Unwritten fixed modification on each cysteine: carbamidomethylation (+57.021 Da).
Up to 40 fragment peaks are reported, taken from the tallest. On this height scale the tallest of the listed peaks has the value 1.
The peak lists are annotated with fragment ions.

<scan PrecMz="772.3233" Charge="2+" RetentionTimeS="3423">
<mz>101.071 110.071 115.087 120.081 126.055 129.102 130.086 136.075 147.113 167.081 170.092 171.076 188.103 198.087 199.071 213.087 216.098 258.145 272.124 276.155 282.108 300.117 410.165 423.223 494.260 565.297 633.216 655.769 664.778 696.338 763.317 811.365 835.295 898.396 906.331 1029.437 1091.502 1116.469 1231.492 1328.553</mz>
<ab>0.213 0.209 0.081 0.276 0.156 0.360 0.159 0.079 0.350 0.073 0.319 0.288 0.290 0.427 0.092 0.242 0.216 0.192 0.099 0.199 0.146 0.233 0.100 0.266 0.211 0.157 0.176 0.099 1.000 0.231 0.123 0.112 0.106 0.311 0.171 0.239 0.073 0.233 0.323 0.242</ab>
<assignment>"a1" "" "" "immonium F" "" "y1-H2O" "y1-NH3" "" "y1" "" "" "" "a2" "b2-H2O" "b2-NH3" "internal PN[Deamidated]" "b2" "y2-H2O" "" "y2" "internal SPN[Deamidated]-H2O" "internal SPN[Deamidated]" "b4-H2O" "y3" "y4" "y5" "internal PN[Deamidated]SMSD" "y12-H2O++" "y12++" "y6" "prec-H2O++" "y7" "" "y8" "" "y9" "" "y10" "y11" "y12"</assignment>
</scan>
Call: QSPN[Deamidated]SMSDMAAFEK (confidence 99%)
Chemical formula: C63H98N16O25S2
Precursor mass error: -0.6 ppm
Explained intensity: 81%
Backbone bonds with an ion: 12 of 13
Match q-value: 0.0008
Precursor neutral mass: 1542.632 Da

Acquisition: enzyme=trypsin. The fragmentation method was HCD, and the measurements were made on Q Exactive HF.